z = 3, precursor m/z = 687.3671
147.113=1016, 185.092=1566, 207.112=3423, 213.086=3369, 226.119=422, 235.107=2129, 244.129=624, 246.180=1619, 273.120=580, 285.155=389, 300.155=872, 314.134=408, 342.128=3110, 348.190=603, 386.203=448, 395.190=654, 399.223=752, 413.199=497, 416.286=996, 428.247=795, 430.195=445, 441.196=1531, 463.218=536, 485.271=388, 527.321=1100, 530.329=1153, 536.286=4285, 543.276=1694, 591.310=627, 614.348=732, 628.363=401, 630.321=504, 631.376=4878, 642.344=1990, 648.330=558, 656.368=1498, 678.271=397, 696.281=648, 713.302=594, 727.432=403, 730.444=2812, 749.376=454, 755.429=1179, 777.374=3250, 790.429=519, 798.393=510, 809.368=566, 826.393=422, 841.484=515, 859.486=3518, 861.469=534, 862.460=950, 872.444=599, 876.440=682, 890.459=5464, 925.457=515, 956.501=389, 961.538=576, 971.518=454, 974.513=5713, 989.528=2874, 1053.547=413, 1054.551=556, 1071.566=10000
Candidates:
1) SFIDKGELVPDEVTNGIVK 0.99
Mods: none
Elemental formula: C92H150N22O31
Theoretical neutral mass: 2059.0837 Da
Precursor error: -2.1 ppm
Backbone bonds with an ion: 16 of 18
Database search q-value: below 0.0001
From protein: Adenylate kinase (adk, Q8DS33)
Residues: 51-69
Observed mass: 2059.079 Da
Order not shown by the fragments: S1-F2, G16-I17
Fragment annotation: 147.113 is y(1); 185.092 is int. PD-CO; 207.112 is a(2); 213.086 is int. PD; 235.107 is b(2); 244.129 is int. DK; 246.180 is y(2); 273.120 is int. TNG; 285.155 is int. NGI; 300.155 is int. GEL; 342.128 is int. PDE; 348.190 is b(3); 386.203 is int. TNGI; 399.223 is int. GELV; 416.286 is y(4); 428.247 is int. KGEL; 430.195 is int. DKGE; 441.196 is int. VPDE; 463.218 is b(4); 530.329 is y(5); 536.286 is y(10)^2; 591.310 is b(5); 614.348 is y(6)-NH3; 630.321 is b(6)-H2O; 631.376 is y(6); 648.330 is b(6); 730.444 is y(7); 749.376 is a(7); 777.374 is b(7); 790.429 is y(15)-H2O^2; 841.484 is y(8)-H2O; 859.486 is y(8); 862.460 is a(8); 872.444 is b(8)-H2O; 890.459 is b(8); 956.501 is y(9)-H2O; 961.538 is a(9); 971.518 is b(9)-H2O; 974.513 is y(9); 989.528 is b(9); 1053.547 is y(10)-H2O; 1071.566 is y(10)

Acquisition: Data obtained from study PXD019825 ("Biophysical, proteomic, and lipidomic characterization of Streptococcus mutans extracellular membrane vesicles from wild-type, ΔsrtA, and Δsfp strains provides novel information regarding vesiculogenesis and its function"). Sample source (organism): Streptococcus mutans serotype C. The proteins were cleaved with trypsin. The instrument used was Q Exactive HF.